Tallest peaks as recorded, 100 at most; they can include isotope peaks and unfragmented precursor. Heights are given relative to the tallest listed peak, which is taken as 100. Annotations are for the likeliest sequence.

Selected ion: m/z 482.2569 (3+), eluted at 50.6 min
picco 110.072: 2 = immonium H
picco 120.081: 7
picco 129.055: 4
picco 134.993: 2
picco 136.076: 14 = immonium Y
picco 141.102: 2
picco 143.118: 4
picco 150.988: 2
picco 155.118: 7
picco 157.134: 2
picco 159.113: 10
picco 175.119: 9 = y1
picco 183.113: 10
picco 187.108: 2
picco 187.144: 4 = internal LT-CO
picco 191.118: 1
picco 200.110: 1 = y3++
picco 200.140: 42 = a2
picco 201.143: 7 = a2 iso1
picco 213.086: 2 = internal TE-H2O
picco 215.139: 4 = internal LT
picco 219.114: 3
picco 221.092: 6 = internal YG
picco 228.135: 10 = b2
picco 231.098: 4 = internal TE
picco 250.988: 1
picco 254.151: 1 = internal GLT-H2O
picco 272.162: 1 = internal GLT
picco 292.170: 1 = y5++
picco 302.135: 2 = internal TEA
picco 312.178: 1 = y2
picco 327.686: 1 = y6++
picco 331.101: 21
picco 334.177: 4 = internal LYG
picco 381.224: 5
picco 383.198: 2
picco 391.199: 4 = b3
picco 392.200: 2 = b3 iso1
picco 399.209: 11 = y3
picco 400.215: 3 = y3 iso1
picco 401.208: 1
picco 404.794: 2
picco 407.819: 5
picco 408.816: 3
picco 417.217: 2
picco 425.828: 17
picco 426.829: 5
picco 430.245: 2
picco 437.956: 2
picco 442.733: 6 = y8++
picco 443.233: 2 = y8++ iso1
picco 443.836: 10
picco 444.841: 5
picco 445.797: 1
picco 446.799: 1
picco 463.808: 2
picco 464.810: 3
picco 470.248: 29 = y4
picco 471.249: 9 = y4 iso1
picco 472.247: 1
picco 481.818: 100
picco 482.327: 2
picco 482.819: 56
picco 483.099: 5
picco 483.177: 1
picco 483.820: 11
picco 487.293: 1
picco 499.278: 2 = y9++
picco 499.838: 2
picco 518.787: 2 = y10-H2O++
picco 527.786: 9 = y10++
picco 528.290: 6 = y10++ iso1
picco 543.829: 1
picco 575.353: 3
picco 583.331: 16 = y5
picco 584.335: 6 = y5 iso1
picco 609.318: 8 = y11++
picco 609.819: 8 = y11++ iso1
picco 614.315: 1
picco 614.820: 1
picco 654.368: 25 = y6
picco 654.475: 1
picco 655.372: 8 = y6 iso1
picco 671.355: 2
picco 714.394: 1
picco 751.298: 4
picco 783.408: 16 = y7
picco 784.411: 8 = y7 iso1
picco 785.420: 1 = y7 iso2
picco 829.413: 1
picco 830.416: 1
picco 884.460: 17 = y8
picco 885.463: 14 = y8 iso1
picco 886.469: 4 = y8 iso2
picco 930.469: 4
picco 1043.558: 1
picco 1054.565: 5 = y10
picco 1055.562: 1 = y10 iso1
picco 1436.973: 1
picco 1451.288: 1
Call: NLYGLTEAIASHR [0.99]
Calculated mass: 1443.7470 Da
Neutral mass: 1443.749 Da

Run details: Source organism: Homo sapiens. Precursor fragmentation: HCD.